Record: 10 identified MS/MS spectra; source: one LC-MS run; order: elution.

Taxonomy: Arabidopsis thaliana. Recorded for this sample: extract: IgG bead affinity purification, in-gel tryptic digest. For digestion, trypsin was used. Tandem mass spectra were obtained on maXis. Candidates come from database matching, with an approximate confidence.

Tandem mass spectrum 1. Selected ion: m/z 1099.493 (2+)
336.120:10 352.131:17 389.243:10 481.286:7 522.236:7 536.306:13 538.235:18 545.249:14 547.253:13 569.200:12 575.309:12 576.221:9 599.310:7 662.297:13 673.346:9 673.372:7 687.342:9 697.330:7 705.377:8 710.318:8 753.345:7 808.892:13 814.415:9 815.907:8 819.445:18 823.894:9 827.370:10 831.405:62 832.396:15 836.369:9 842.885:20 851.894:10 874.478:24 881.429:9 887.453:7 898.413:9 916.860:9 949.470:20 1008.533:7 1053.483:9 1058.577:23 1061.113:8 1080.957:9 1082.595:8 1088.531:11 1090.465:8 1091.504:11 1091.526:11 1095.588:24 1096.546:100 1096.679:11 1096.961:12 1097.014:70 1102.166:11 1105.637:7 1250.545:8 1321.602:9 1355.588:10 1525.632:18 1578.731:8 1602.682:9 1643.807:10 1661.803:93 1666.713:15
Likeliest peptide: SSELQKPSDYDDEEWEIK
Assignment confidence: 0.90
Modifications: none; Molecular formula: C95H140N22O38; Calculated mass: 2196.9699 Da; Matched intensity: 10%
Assigned peaks:
336.120 10 ?
352.131 17 ?
389.243 10 y3
481.286 7 ?
522.236 7 ?
536.306 13 ?
538.235 18 ?
545.249 14 b5
547.253 13 ?
569.200 12 ?
575.309 12 y4
576.221 9 ?
599.310 7 ?
662.297 13 ?
673.346 9 b6
673.372 7 ?
687.342 9 y5-NH3
697.330 7 ?
705.377 8 ?
710.318 8 ?
753.345 7 ?
808.892 13 ?
814.415 9 ?
815.907 8 ?
819.445 18 ?
823.894 9 ?
827.370 10 y13(2+)
831.405 62 ?
832.396 15 ?
836.369 9 ?
842.885 20 ?
851.894 10 ?
874.478 24 ?
881.429 9 ?
887.453 7 ?
898.413 9 ?
916.860 9 ?
949.470 20 ?
1008.533 7 ?
1053.483 9 ?
1058.577 23 ?
1061.113 8 ?
1080.957 9 ?
1082.595 8 ?
1088.531 11 ?
1090.465 8 parent-H2O(2+)
1091.504 11 ?
1091.526 11 ?
1095.588 24 ?
1096.546 100 ?
1096.679 11 ?
1096.961 12 ?
1097.014 70 ?
1102.166 11 ?
1105.637 7 ?
1250.545 8 b11
1321.602 9 ?
1355.588 10 ?
1525.632 18 y12
1578.731 8 ?
1602.682 9 ?
1643.807 10 ?
1661.803 93 ?
1666.713 15 ?

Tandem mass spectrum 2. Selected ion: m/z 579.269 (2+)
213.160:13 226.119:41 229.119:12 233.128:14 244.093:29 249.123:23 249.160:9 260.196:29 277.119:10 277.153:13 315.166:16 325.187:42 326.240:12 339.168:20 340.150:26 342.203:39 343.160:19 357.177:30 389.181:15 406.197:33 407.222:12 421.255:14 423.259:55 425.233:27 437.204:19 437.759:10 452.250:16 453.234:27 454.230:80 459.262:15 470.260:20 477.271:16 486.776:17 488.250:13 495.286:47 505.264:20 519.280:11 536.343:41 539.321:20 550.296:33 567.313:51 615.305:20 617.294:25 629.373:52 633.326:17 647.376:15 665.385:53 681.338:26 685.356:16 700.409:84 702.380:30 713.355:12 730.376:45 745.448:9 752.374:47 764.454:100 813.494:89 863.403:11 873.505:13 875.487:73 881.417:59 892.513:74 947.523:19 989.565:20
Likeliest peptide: FEEAMEVFR
Assignment confidence: 0.90
Modifications: none; Molecular formula: C52H76N12O16S; Calculated mass: 1156.5223 Da; Matched intensity: 12%
Assigned peaks:
213.160 13 ?
226.119 41 ?
229.119 12 ?
233.128 14 ?
244.093 29 ?
249.123 23 a2
249.160 9 ?
260.196 29 ?
277.119 10 b2
277.153 13 ?
315.166 16 ?
325.187 42 ?
326.240 12 ?
339.168 20 ?
340.150 26 ?
342.203 39 ?
343.160 19 ?
357.177 30 ?
389.181 15 ?
406.197 33 ?
407.222 12 ?
421.255 14 y3
423.259 55 ?
425.233 27 ?
437.204 19 ?
437.759 10 ?
452.250 16 ?
453.234 27 ?
454.230 80 ?
459.262 15 ?
470.260 20 ?
477.271 16 ?
486.776 17 ?
488.250 13 ?
495.286 47 ?
505.264 20 ?
519.280 11 ?
536.343 41 ?
539.321 20 ?
550.296 33 y4
567.313 51 ?
615.305 20 ?
617.294 25 ?
629.373 52 ?
633.326 17 ?
647.376 15 ?
665.385 53 ?
681.338 26 y5
685.356 16 ?
700.409 84 ?
702.380 30 ?
713.355 12 ?
730.376 45 ?
745.448 9 ?
752.374 47 y6
764.454 100 ?
813.494 89 ?
863.403 11 y7-H2O
873.505 13 ?
875.487 73 ?
881.417 59 y7
892.513 74 ?
947.523 19 ?
989.565 20 ?
Apparently also in the isolation window: DAGVIAGLNVAR (2+), giving b3 (244.093), b4 (343.160), y6 (629.373), y7 (700.409), y8 (813.494)

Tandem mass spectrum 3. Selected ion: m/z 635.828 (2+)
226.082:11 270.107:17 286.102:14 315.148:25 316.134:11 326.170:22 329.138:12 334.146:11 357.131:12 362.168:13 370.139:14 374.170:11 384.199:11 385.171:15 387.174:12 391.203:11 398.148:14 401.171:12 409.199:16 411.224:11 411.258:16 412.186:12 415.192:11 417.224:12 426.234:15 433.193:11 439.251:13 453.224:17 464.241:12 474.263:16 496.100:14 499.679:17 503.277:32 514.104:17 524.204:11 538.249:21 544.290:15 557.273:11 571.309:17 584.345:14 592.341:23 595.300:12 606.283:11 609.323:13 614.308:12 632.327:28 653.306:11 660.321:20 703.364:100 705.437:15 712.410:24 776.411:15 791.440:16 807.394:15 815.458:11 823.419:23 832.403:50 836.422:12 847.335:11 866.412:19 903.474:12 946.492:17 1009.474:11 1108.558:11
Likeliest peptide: [Gln->pyro-Glu]-QTILEAEGEVAK
Assignment confidence: 0.90
Modifications: cyclisation to pyroglutamate on the N-terminus; Molecular formula: C55H91N13O21; Calculated mass: 1269.6452 Da; Matched intensity: 30%
Assigned peaks:
226.082 11 ?
270.107 17 ?
286.102 14 ?
315.148 25 ?
316.134 11 ?
326.170 22 b3
329.138 12 ?
334.146 11 ?
357.131 12 ?
362.168 13 ?
370.139 14 ?
374.170 11 ?
384.199 11 ?
385.171 15 ?
387.174 12 ?
391.203 11 ?
398.148 14 ?
401.171 12 ?
409.199 16 ?
411.224 11 ?
411.258 16 a4
412.186 12 ?
415.192 11 ?
417.224 12 ?
426.234 15 ?
433.193 11 ?
439.251 13 b4
453.224 17 ?
464.241 12 y9-H2O(2+)
474.263 16 ?
496.100 14 ?
499.679 17 ?
503.277 32 y5
514.104 17 ?
524.204 11 ?
538.249 21 ?
544.290 15 ?
557.273 11 ?
571.309 17 y11-H2O(2+)
584.345 14 ?
592.341 23 ?
595.300 12 ?
606.283 11 ?
609.323 13 ?
614.308 12 y6-H2O
632.327 28 y6
653.306 11 ?
660.321 20 ?
703.364 100 y7
705.437 15 ?
712.410 24 ?
776.411 15 ?
791.440 16 ?
807.394 15 b8-H2O
815.458 11 ?
823.419 23 ?
832.403 50 y8
836.422 12 ?
847.335 11 ?
866.412 19 ?
903.474 12 ?
946.492 17 ?
1009.474 11 ?
1108.558 11 ?

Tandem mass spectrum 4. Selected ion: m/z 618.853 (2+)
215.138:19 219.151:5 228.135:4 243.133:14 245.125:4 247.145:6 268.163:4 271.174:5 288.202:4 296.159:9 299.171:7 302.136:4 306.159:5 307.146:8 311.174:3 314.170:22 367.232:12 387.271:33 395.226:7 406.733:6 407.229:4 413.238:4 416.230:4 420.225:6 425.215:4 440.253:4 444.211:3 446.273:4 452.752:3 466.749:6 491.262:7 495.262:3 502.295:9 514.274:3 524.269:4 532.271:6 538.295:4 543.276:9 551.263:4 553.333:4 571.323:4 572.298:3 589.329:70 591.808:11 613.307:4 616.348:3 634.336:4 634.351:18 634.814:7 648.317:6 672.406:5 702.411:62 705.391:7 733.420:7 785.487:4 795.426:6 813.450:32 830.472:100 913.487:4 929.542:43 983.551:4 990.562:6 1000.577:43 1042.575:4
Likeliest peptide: FVATLITALC[Carbamidomethyl]K
Assignment confidence: 0.90
Modifications: carbamidomethylation on C10; Molecular formula: C57H97N13O15S; Calculated mass: 1235.6948 Da; Matched intensity: 6%
Assigned peaks:
215.138 19 ?
219.151 5 a2
228.135 4 ?
243.133 14 ?
245.125 4 ?
247.145 6 b2
268.163 4 ?
271.174 5 ?
288.202 4 ?
296.159 9 ?
299.171 7 ?
302.136 4 ?
306.159 5 ?
307.146 8 y2
311.174 3 ?
314.170 22 ?
367.232 12 ?
387.271 33 ?
395.226 7 ?
406.733 6 ?
407.229 4 ?
413.238 4 ?
416.230 4 ?
420.225 6 y3
425.215 4 ?
440.253 4 ?
444.211 3 ?
446.273 4 ?
452.752 3 ?
466.749 6 ?
491.262 7 y4
495.262 3 ?
502.295 9 ?
514.274 3 ?
524.269 4 ?
532.271 6 ?
538.295 4 ?
543.276 9 ?
551.263 4 ?
553.333 4 ?
571.323 4 ?
572.298 3 ?
589.329 70 ?
591.808 11 ?
613.307 4 ?
616.348 3 ?
634.336 4 ?
634.351 18 ?
634.814 7 ?
648.317 6 ?
672.406 5 ?
702.411 62 ?
705.391 7 y6
733.420 7 ?
785.487 4 ?
795.426 6 ?
813.450 32 ?
830.472 100 ?
913.487 4 ?
929.542 43 ?
983.551 4 ?
990.562 6 y9
1000.577 43 ?
1042.575 4 ?

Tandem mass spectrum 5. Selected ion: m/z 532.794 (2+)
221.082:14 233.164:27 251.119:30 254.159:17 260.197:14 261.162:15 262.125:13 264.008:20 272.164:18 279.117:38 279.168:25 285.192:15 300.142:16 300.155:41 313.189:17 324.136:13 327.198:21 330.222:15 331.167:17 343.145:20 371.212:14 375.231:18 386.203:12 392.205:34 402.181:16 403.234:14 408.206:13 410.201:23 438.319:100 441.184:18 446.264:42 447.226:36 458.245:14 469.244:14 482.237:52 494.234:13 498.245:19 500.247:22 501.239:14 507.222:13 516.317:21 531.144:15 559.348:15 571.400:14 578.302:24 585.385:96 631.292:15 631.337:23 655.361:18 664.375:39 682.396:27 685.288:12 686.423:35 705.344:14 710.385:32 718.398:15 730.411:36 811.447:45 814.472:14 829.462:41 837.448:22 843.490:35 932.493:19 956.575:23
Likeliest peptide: NLMFLADIK
Assignment confidence: 0.90
Modifications: none; Molecular formula: C49H81N11O13S; Calculated mass: 1063.5736 Da; Matched intensity: 7%
Assigned peaks:
221.082 14 ?
233.164 27 ?
251.119 30 ?
254.159 17 ?
260.197 14 y2
261.162 15 ?
262.125 13 ?
264.008 20 ?
272.164 18 ?
279.117 38 ?
279.168 25 ?
285.192 15 ?
300.142 16 ?
300.155 41 ?
313.189 17 ?
324.136 13 ?
327.198 21 ?
330.222 15 ?
331.167 17 ?
343.145 20 ?
371.212 14 ?
375.231 18 y3
386.203 12 ?
392.205 34 ?
402.181 16 ?
403.234 14 ?
408.206 13 ?
410.201 23 ?
438.319 100 ?
441.184 18 ?
446.264 42 y4
447.226 36 ?
458.245 14 ?
469.244 14 ?
482.237 52 ?
494.234 13 ?
498.245 19 ?
500.247 22 ?
501.239 14 ?
507.222 13 ?
516.317 21 ?
531.144 15 ?
559.348 15 y5
571.400 14 ?
578.302 24 ?
585.385 96 ?
631.292 15 ?
631.337 23 ?
655.361 18 ?
664.375 39 ?
682.396 27 ?
685.288 12 ?
686.423 35 ?
705.344 14 ?
710.385 32 ?
718.398 15 ?
730.411 36 ?
811.447 45 ?
814.472 14 ?
829.462 41 ?
837.448 22 y7
843.490 35 ?
932.493 19 ?
956.575 23 ?

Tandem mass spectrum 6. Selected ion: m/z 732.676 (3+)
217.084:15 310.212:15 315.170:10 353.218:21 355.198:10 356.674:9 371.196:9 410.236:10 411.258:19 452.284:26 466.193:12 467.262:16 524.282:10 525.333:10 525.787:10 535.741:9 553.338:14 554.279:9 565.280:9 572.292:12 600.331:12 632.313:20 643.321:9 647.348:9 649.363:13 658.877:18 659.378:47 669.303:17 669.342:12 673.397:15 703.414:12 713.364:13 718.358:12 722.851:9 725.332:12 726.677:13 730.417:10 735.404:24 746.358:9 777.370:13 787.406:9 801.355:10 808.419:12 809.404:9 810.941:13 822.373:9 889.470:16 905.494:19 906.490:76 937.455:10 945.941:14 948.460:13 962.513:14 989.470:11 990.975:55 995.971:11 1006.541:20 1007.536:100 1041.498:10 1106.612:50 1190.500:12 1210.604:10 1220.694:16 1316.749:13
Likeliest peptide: SESPLELHIATSMMDTFMR
Assignment confidence: 0.90
Modifications: none; Molecular formula: C93H150N24O31S3; Calculated mass: 2195.0061 Da; Matched intensity: 10%; Species: Arabidopsis thaliana
Assigned peaks:
217.084 15 b2
310.212 15 ?
315.170 10 ?
353.218 21 ?
355.198 10 ?
356.674 9 ?
371.196 9 ?
410.236 10 ?
411.258 19 ?
452.284 26 ?
466.193 12 y7(2+)
467.262 16 ?
524.282 10 ?
525.333 10 ?
525.787 10 ?
535.741 9 ?
553.338 14 ?
554.279 9 y4
565.280 9 ?
572.292 12 ?
600.331 12 ?
632.313 20 ?
643.321 9 ?
647.348 9 ?
649.363 13 ?
658.877 18 ?
659.378 47 ?
669.303 17 y5
669.342 12 ?
673.397 15 ?
703.414 12 ?
713.364 13 ?
718.358 12 ?
722.851 9 ?
725.332 12 ?
726.677 13 parent-H2O(3+)
730.417 10 ?
735.404 24 ?
746.358 9 ?
777.370 13 y13(2+)
787.406 9 ?
801.355 10 ?
808.419 12 ?
809.404 9 ?
810.941 13 ?
822.373 9 ?
889.470 16 ?
905.494 19 ?
906.490 76 ?
937.455 10 ?
945.941 14 b17(2+)
948.460 13 ?
962.513 14 ?
989.470 11 ?
990.975 55 ?
995.971 11 ?
1006.541 20 ?
1007.536 100 ?
1041.498 10 ?
1106.612 50 ?
1190.500 12 y10
1210.604 10 ?
1220.694 16 ?
1316.749 13 ?

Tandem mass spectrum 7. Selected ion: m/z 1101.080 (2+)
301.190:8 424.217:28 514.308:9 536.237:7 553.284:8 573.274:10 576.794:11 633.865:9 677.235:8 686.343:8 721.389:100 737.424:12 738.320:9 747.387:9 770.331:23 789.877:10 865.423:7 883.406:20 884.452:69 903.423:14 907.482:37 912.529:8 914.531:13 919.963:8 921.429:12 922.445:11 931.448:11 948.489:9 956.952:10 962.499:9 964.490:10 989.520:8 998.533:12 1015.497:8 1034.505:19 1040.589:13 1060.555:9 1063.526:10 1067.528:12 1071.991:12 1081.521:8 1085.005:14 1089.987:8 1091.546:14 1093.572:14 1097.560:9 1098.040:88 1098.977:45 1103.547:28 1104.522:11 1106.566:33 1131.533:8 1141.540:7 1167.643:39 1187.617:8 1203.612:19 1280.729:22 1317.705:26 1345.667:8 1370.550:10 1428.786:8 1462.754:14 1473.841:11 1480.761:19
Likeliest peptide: SGTTLNEAFLGLLYPTVNYK
Assignment confidence: 0.90
Modifications: none; Molecular formula: C102H157N23O31; Calculated mass: 2200.1416 Da; Matched intensity: 34%
Assigned peaks:
301.190 8 ?
424.217 28 y3
514.308 9 ?
536.237 7 ?
553.284 8 ?
573.274 10 ?
576.794 11 ?
633.865 9 ?
677.235 8 ?
686.343 8 ?
721.389 100 y6
737.424 12 ?
738.320 9 ?
747.387 9 ?
770.331 23 ?
789.877 10 ?
865.423 7 ?
883.406 20 ?
884.452 69 y7
903.423 14 b9-H2O
907.482 37 ?
912.529 8 ?
914.531 13 ?
919.963 8 ?
921.429 12 b9
922.445 11 ?
931.448 11 ?
948.489 9 ?
956.952 10 ?
962.499 9 ?
964.490 10 ?
989.520 8 ?
998.533 12 ?
1015.497 8 ?
1034.505 19 b10
1040.589 13 ?
1060.555 9 ?
1063.526 10 ?
1067.528 12 ?
1071.991 12 ?
1081.521 8 ?
1085.005 14 ?
1089.987 8 ?
1091.546 14 b11
1093.572 14 ?
1097.560 9 ?
1098.040 88 ?
1098.977 45 ?
1103.547 28 ?
1104.522 11 ?
1106.566 33 ?
1131.533 8 ?
1141.540 7 ?
1167.643 39 y10
1187.617 8 ?
1203.612 19 ?
1280.729 22 y11
1317.705 26 b13
1345.667 8 ?
1370.550 10 ?
1428.786 8 ?
1462.754 14 b14-H2O
1473.841 11 ?
1480.761 19 b14

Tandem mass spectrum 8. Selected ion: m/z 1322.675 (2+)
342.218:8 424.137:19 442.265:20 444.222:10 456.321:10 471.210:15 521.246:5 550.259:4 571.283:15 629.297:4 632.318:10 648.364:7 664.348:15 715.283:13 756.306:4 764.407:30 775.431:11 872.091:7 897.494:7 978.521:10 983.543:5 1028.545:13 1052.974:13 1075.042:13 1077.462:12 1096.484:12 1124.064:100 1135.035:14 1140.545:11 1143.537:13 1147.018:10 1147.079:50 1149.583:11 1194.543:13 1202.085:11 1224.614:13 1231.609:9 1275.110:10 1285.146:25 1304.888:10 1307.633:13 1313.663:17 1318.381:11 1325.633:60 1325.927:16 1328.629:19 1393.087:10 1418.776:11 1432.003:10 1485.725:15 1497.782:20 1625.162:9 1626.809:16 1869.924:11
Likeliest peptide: LQLLGSYGWEPSSFTTLAQQYVR
Assignment confidence: 0.90
Modifications: none; Molecular formula: C122H182N30O36; Calculated mass: 2643.3333 Da; Matched intensity: 15%; Species: Arabidopsis thaliana
Assigned peaks:
342.218 8 ?
424.137 19 ?
442.265 20 ?
444.222 10 ?
456.321 10 ?
471.210 15 ?
521.246 5 ?
550.259 4 ?
571.283 15 ?
629.297 4 ?
632.318 10 ?
648.364 7 ?
664.348 15 ?
715.283 13 ?
756.306 4 ?
764.407 30 y6
775.431 11 b7
872.091 7 ?
897.494 7 ?
978.521 10 y8
983.543 5 ?
1028.545 13 ?
1052.974 13 ?
1075.042 13 ?
1077.462 12 ?
1096.484 12 ?
1124.064 100 ?
1135.035 14 ?
1140.545 11 ?
1143.537 13 ?
1147.018 10 ?
1147.079 50 ?
1149.583 11 ?
1194.543 13 ?
1202.085 11 y21(2+)
1224.614 13 ?
1231.609 9 ?
1275.110 10 ?
1285.146 25 ?
1304.888 10 ?
1307.633 13 ?
1313.663 17 y11
1318.381 11 ?
1325.633 60 ?
1325.927 16 ?
1328.629 19 ?
1393.087 10 ?
1418.776 11 ?
1432.003 10 ?
1485.725 15 ?
1497.782 20 y13
1625.162 9 ?
1626.809 16 y14
1869.924 11 y16

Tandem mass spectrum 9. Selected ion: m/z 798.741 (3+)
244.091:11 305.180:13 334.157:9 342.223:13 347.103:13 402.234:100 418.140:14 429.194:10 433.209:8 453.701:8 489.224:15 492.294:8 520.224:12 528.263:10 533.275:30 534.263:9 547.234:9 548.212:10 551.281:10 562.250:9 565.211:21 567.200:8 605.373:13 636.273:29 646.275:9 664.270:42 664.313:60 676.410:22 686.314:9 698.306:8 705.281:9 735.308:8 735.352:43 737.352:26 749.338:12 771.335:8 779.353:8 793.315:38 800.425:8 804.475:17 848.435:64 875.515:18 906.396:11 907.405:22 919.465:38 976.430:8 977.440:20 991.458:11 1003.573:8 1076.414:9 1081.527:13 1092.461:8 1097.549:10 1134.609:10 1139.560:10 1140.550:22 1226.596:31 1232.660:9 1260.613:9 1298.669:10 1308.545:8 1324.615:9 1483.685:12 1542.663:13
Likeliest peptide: VAALTNDPSDIYMQAQALFLGR
Assignment confidence: 0.90
Modifications: none; Molecular formula: C106H168N28O33S; Calculated mass: 2393.2049 Da; Matched intensity: 11%
Assigned peaks:
244.091 11 ?
305.180 13 ?
334.157 9 ?
342.223 13 ?
347.103 13 ?
402.234 100 ?
418.140 14 ?
429.194 10 ?
433.209 8 ?
453.701 8 ?
489.224 15 ?
492.294 8 y4
520.224 12 ?
528.263 10 ?
533.275 30 ?
534.263 9 ?
547.234 9 ?
548.212 10 ?
551.281 10 ?
562.250 9 ?
565.211 21 ?
567.200 8 ?
605.373 13 y5
636.273 29 ?
646.275 9 ?
664.270 42 ?
664.313 60 ?
676.410 22 y6
686.314 9 ?
698.306 8 ?
705.281 9 ?
735.308 8 ?
735.352 43 ?
737.352 26 ?
749.338 12 ?
771.335 8 ?
779.353 8 ?
793.315 38 ?
800.425 8 ?
804.475 17 y7
848.435 64 ?
875.515 18 y8
906.396 11 ?
907.405 22 ?
919.465 38 ?
976.430 8 ?
977.440 20 ?
991.458 11 ?
1003.573 8 y9
1076.414 9 ?
1081.527 13 ?
1092.461 8 ?
1097.549 10 b11
1134.609 10 y10
1139.560 10 y21-NH3(2+)
1140.550 22 ?
1226.596 31 ?
1232.660 9 ?
1260.613 9 b12
1298.669 10 ?
1308.545 8 ?
1324.615 9 ?
1483.685 12 ?
1542.663 13 ?

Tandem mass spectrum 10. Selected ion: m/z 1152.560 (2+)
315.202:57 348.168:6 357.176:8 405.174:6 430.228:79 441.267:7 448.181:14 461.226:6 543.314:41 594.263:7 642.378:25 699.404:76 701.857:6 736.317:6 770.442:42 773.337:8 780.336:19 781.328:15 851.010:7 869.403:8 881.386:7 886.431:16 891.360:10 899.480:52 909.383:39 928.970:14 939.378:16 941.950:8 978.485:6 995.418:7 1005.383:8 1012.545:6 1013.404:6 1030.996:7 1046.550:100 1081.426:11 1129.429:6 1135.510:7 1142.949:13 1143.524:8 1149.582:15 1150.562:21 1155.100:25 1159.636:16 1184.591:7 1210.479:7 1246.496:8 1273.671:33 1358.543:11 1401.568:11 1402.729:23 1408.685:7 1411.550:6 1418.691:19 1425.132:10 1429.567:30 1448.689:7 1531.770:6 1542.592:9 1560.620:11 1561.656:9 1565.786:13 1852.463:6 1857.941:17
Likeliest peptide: NGFEPDLISFNTLLEEFYR
Assignment confidence: 0.90
Modifications: none; Molecular formula: C107H154N24O33; Calculated mass: 2303.1110 Da; Matched intensity: 9%
Assigned peaks:
315.202 57 ?
348.168 6 ?
357.176 8 ?
405.174 6 ?
430.228 79 ?
441.267 7 ?
448.181 14 b4
461.226 6 ?
543.314 41 ?
594.263 7 ?
642.378 25 ?
699.404 76 ?
701.857 6 ?
736.317 6 ?
770.442 42 ?
773.337 8 b7
780.336 19 ?
781.328 15 ?
851.010 7 ?
869.403 8 b8-NH3
881.386 7 ?
886.431 16 b8
891.360 10 ?
899.480 52 ?
909.383 39 ?
928.970 14 y15(2+)
939.378 16 ?
941.950 8 ?
978.485 6 ?
995.418 7 ?
1005.383 8 ?
1012.545 6 ?
1013.404 6 ?
1030.996 7 ?
1046.550 100 ?
1081.426 11 ?
1129.429 6 ?
1135.510 7 ?
1142.949 13 ?
1143.524 8 ?
1149.582 15 ?
1150.562 21 ?
1155.100 25 ?
1159.636 16 ?
1184.591 7 y9
1210.479 7 ?
1246.496 8 ?
1273.671 33 ?
1358.543 11 ?
1401.568 11 ?
1402.729 23 ?
1408.685 7 ?
1411.550 6 ?
1418.691 19 y11
1425.132 10 ?
1429.567 30 ?
1448.689 7 b13
1531.770 6 y12
1542.592 9 ?
1560.620 11 ?
1561.656 9 ?
1565.786 13 ?
1852.463 6 ?
1857.941 17 ?
Apparently also in the isolation window: IMFSDWENGYNAM[Oxidation]TDTYENLFEAGVIDPAK (3+), giving y3 (315.202), y4 (430.228), y5 (543.314), y6 (642.378), y7 (699.404), y8 (770.442), b6 (780.336), y9 (899.480), y10 (1046.550), y11 (1159.636), y12 (1273.671), y14 (1565.786)